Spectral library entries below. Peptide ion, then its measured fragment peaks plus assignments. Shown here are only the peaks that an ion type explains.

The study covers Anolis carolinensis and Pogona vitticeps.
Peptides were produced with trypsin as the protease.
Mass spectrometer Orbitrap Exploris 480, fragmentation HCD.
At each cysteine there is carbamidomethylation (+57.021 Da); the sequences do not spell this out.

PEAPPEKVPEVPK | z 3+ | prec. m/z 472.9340
129.103: 100 = y1-H2O
147.114: 21 = y1
199.109: 36 = a2
226.158: 10 = y2-H2O
227.103: 74 = b2
244.166: 92 = y2
285.170: 27 = y5 2+
298.139: 27 = b3
324.157: 27 = internal PPE
326.172: 28 = internal VPE
343.232: 8 = y3
395.194: 27 = b4
425.240: 13 = internal VPEV
452.251: 26 = internal PPEK
454.267: 8 = y4-H2O
511.800: 17 = y9 2+
551.321: 9 = y5-H2O
560.326: 54 = y10 2+
569.331: 80 = y5
621.293: 39 = b6
668.397: 17 = y6
749.386: 9 = b7
848.452: 16 = b8
1022.596: 16 = y9
Match probability: 0.99

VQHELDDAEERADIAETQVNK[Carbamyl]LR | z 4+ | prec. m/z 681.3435
110.072: 14 = imm(H)
175.120: 17 = y1
228.135: 15 = b2
230.115: 15 = internal TQ
267.110: 10 = internal HE
288.204: 20 = y2
365.195: 18 = b3
459.305: 10 = y3
494.236: 15 = b4
556.323: 20 = y4-NH3
573.349: 100 = y4
641.633: 10 = b17 3+
655.389: 14 = y5-NH3
672.418: 86 = y5
754.836: 68 = b13 2+
783.446: 19 = y6-NH3
800.478: 24 = y6
811.378: 66 = b14 2+
846.899: 61 = b15 2+
901.526: 13 = y7
911.421: 56 = b16 2+
952.937: 17 = b17-H2O 2+
961.948: 14 = b17 2+
Match probability: 0.90